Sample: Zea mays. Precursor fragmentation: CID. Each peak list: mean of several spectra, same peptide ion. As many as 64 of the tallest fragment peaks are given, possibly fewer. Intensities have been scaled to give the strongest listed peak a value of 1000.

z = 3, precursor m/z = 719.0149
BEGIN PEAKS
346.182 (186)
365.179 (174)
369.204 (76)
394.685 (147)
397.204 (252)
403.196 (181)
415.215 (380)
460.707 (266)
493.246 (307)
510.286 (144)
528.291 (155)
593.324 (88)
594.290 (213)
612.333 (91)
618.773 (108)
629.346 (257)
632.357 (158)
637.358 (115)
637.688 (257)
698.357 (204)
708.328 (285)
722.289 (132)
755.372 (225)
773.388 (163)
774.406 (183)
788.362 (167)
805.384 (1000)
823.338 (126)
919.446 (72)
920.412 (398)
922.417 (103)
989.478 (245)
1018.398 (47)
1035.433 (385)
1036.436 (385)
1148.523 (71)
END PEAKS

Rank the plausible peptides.
ETALLTSGFSLDDPNTFGNR 0.99

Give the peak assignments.
y3+ 346.182, y7-NH3++ 394.685, b4-H2O+ 397.204, y7++ 403.196, b4+ 415.215, y8++ 460.707, y4+ 493.246, b5-H2O+ 510.286, b5+ 528.291, y5+ 594.290, b6+ 629.346, b7-H2O+ 698.357, y6+ 708.328, b8-H2O+ 755.372, b8+ 773.388, y7-NH3+ 788.362, y7+ 805.384, y8+ 920.412, b10-H2O+ 989.478, y9-NH3+ 1018.398, y9+ 1035.433, y9+ iso1 1036.436, y10+ 1148.523

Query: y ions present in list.
y3, y4, y5, y6, y7, y8, y9 and y10.

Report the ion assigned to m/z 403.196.
m/z 403.196: y7++, the last 7 residues (PNTFGNR), charge 2+.

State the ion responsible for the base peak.
Peak m/z 805.384 -> y7+: the last 7 residues (PNTFGNR), charge 1+.